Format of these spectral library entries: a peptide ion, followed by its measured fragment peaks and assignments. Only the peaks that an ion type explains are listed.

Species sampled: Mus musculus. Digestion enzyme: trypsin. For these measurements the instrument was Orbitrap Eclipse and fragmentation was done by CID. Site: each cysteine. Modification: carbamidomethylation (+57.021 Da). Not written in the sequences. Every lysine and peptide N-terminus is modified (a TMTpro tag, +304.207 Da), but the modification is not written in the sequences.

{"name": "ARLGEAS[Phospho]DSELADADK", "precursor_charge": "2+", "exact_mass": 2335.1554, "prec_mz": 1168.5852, "peaks": [[451.319,0.54,"y1+"],[619.373,0.10,"y3-H2O+"],[637.383,0.62,"y3+"],[752.410,0.12,"y4+"],[801.408,0.08,"b13-H3PO4++"],[823.447,0.12,"y5+"],[831.499,0.28,"b5+"],[894.439,0.16,"b15-H3PO4++"],[902.535,0.08,"b6+"],[936.530,0.17,"y6+"],[971.558,0.15,"b7-H3PO4+"],[1086.585,0.97,"b8-H3PO4+"],[1134.597,0.16,"y8-H2O+"],[1152.605,0.82,"y8+"],[1184.563,0.12,"b8+"],[1267.631,0.11,"y9+"],[1302.661,0.14,"b10-H3PO4+"],[1336.653,0.06,"y10-H3PO4+"],[1400.634,0.06,"b10+"],[1407.690,0.21,"y11-H3PO4+"],[1415.742,0.07,"b11-H3PO4+"],[1486.780,0.11,"b12-H3PO4+"],[1513.722,0.08,"b11+"],[1584.766,0.10,"b12+"],[1601.807,0.97,"b13-H3PO4+"],[1672.837,0.06,"b14-H3PO4+"],[1699.784,0.44,"b13+"],[1770.830,0.07,"b14+"],[1787.871,1.00,"b15-H3PO4+"],[1885.847,0.34,"b15+"]]}
Reliability: 0.99